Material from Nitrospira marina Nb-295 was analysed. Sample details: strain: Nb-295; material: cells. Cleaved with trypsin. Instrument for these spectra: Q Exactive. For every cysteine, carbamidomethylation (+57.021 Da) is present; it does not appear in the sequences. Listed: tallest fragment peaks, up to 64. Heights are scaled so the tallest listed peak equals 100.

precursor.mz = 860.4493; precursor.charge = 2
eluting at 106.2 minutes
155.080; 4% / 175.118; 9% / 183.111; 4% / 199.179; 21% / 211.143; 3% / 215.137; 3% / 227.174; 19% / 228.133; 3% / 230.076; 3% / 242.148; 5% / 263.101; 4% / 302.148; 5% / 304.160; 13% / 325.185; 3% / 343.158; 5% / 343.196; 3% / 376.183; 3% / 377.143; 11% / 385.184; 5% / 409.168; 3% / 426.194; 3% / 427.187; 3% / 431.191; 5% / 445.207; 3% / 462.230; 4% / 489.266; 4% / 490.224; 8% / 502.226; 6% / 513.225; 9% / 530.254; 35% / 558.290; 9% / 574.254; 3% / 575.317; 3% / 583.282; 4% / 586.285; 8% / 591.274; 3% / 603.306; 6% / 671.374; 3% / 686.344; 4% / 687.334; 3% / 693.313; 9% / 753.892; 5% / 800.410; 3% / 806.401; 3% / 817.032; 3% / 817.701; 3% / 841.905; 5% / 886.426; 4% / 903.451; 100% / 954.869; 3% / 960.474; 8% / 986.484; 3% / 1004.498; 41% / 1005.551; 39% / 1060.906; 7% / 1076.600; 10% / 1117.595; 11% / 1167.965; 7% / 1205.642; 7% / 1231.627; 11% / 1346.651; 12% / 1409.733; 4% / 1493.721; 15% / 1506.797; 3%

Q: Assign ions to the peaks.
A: 903.45: y7, 1004.50: y8, 530.25: y4, 199.18: a2, 227.17: b2, 1493.72: y12, 304.16: y2, 1346.65: y11, 1231.63: y10, 377.14: internal-FDN, 175.12: y1, 693.31: y5, 513.23: y4-NH3, 586.29: b5-NH3, 490.22: internal-LFDN, 603.31: b5, 343.16: internal-DNL, 263.10: internal-FD, 489.27: b4, 886.43: y7-NH3, 230.08: internal-DN, 575.32: a5, 228.13: internal-NL, 376.18: internal-LFD, 211.14: internal-PL, 800.41: b7-NH3, 986.48: y8-H2O, 215.14: internal-LT, 806.40: y6

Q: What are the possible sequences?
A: ILFDNLTPLYPEER (prob. 99%)

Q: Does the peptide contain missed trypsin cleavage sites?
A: The peptide contains none.

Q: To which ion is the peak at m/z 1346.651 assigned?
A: Identity of m/z 1346.651: y11 - the last 11 residues (DNLTPLYPEER), charge 1+.

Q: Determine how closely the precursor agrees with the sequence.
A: The m/z calculates to 860.4512, so the error is -2.3 ppm.